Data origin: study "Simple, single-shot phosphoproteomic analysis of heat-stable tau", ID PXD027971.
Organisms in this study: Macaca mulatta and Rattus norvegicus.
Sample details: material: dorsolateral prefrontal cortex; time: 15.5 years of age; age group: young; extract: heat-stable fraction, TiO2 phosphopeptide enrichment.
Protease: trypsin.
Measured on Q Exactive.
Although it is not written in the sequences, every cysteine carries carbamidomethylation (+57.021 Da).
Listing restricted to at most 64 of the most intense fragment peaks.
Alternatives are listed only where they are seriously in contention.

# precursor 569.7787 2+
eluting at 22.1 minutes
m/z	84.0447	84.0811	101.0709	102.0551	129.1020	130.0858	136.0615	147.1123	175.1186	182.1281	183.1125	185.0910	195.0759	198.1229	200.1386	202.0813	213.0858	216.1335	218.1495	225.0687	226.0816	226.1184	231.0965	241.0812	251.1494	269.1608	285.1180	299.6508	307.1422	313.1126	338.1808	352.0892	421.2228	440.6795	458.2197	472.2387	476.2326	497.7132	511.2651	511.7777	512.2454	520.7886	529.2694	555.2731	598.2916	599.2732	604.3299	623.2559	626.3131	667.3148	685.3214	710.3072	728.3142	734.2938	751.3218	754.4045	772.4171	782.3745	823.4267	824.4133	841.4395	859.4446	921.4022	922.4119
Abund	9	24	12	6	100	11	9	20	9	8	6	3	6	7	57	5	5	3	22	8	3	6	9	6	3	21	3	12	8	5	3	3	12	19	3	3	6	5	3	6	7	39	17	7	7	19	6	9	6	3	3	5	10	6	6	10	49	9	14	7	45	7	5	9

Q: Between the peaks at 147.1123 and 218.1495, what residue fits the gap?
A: The two peaks differ by 71.0372; this matches alanine (A), residue mass 71.0371.

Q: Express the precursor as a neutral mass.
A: A neutral mass of 1137.543 Da follows from (m/z − 1.00728) × 2.

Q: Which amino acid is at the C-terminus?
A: K = lysine.

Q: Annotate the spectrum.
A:
ion	m/z
imm. E-H2O	84.04
imm. K-NH3	84.08
imm. E	102.06
y1-H2O	129.10
y1-NH3	130.09
y1	147.11
b2-H2O	182.13
b2-NH3	183.11
b2	200.14
y2	218.15
b3-H3PO4	269.16
y8-H3PO4²⁺	421.22
y4-H2O	458.22
y4	476.23
parent-H3PO4²⁺	520.79
PAKEE internal	555.27
y5	604.33
PAKEEA internal	626.31
y7-H2O	754.40
y7	772.42
b8-H3PO4	823.43
y8-H3PO4	841.44
b8	921.40

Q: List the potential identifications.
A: AKS(+79.97)PAKEEAK
Match confidence: secure, 99%
Could also be: nothing close

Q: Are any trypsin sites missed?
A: 2, C-terminal to K2 and K6.

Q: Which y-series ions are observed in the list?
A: y1, y2, y4, y5 and y7.